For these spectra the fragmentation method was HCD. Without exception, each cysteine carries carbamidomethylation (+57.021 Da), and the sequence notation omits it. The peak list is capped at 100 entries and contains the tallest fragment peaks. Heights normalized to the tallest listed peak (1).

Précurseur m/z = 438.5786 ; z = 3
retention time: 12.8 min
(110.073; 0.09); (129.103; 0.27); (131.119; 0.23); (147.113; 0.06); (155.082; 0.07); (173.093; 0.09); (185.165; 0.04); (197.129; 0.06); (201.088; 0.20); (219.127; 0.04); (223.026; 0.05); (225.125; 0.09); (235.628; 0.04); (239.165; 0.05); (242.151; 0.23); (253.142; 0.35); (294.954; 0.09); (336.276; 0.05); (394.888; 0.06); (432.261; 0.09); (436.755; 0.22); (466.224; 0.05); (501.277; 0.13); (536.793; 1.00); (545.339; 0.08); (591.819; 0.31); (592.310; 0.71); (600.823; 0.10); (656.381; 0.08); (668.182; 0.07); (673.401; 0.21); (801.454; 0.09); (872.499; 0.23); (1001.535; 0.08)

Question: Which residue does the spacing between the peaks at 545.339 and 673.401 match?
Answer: With a residue mass of 128.059, glutamine (Q) matches the gap of 128.062.

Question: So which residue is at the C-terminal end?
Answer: E, that is, glutamate.

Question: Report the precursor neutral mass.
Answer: It is 1312.714 Da, since (m/z − 1.00728) × 3 gives that value.

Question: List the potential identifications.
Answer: LQAEAQQLRKE (confidence 99%)

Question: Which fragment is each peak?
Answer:
mz,ion
432.261,y3
545.339,y4
673.401,y5
801.454,y6
872.499,y7
436.755,y7^2
1001.535,y8
501.277,y8^2
536.793,y9^2
600.823,y10^2
242.151,b2
656.381,y5-17
591.819,y10-18^2
592.310,y10-17^2
225.125,b2-17
173.093,int. AE-28
201.088,int. AE

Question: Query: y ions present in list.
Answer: y3, y4, y5, y6, y7, y8, y9 and y10.

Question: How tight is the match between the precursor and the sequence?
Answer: We calculate m/z 438.5772, so the error is +3.1 ppm.